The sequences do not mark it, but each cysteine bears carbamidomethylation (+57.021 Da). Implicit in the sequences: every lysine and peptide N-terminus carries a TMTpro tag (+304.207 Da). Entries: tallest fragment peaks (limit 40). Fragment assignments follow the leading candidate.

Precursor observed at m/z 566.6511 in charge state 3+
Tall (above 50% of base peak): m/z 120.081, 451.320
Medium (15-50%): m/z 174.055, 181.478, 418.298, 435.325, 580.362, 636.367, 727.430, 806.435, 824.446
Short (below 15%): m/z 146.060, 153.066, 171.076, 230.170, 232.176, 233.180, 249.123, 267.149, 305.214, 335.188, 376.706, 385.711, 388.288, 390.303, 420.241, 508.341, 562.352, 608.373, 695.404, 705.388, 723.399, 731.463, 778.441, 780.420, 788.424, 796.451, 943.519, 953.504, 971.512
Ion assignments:
- 451.320: y_1
- 580.362: y_2
- 727.430: y_3
- 418.298: b_1
- 636.367: b_2
- 723.399: b_3
- 824.446: b_4
- 971.512: b_5
- 562.352: y_2-H2O
- 705.388: b_3-H2O
- 806.435: b_4-H2O
- 953.504: b_5-H2O
- 390.303: a_1
- 608.373: a_2
- 695.404: a_3
- 796.451: a_4
- 943.519: a_5
- 249.123: int TF
- 120.081: immonium F
- 305.214: intact tag
Proposed sequence: LW(diox)STFFEK
Assignment confidence: 0.90
Mods: dioxidation on W2 | Monoisotopic mass: 1696.9322 Da | Share of listed intensity explained: 74% | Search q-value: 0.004 | Organism: Mus musculus | Precursor neutral mass: 1696.931 Da

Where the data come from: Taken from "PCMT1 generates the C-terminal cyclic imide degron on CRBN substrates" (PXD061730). Species in the dataset: Homo sapiens and Mus musculus. Proteins were proteolysed with trypsin. Instrument: Orbitrap Eclipse, HCD.